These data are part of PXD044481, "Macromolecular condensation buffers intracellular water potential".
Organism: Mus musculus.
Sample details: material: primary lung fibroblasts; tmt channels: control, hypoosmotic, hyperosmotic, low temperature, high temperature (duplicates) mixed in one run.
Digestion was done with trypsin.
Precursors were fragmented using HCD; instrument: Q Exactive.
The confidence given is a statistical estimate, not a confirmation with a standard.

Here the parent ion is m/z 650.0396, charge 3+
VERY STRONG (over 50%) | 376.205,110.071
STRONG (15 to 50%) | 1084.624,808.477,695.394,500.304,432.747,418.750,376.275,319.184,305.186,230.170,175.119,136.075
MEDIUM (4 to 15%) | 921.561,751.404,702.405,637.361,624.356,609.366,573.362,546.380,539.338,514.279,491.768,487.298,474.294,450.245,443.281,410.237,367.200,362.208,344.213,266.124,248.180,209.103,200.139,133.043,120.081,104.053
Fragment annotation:
- 110.071: immonium H
- 136.075: immonium Y
- 175.119: y(1)
- 209.103: int AH
- 230.170: tag ion
- 266.124: int HQ
- 319.184: b(4)^2
- 344.213: b(1)
- 367.200: b(5)-H2O^2
- 376.205: b(5)^2
- 432.747: b(6)^2
- 443.281: b(2)
- 450.245: int LAHQ
- 487.298: y(4)
- 500.304: b(3)
- 514.279: b(7)^2
- 609.366: a(4)
- 624.356: y(5)
- 637.361: b(4)
- 695.394: y(6)
- 751.404: b(5)
- 808.477: y(7)
- 921.561: y(8)
- 1084.624: y(9)
Top candidate: (+229.16)-NVGHNIYILAHQLAR
Assignment confidence: almost certain, 99%
Chemical formula: C85[13C]4H143N26[15N]O22
Error: -1.8 ppm
Explained intensity: 75%
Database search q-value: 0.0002
Protein's organism: Mus musculus